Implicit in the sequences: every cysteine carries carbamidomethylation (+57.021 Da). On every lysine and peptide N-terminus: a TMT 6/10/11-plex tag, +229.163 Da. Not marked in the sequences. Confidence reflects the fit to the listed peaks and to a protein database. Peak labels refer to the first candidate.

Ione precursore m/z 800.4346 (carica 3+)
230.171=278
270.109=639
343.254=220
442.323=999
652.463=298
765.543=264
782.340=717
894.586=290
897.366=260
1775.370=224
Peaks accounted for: 442.323: b2 | 782.340: y7 | 270.109: int PGD | 652.463: b4 | 894.586: b6 | 230.171: intact tag | 765.543: b5 | 897.366: y8 | 343.254: b1
Best match: LVPLLEPGDIIIDGGNSEYR (fairly confident, 90%)
Modified residues: only the fixed ones; Chemical formula: C105[13C]4H176N25[15N]O34; Cleavages seen: 7 of 19; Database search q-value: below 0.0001; Protein match: 6-phosphogluconate dehydrogenase, decarboxylating (pgd, F1Q883); Location: 116-135; Residues the ladder does not order: P3-L4, P7-I12, G14-R20

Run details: organism=Danio rerio. Conditions of this sample: material: testis; time: 21 days exposure. Peptides were generated by digestion with trypsin. Tandem mass spectra were obtained on Q Exactive.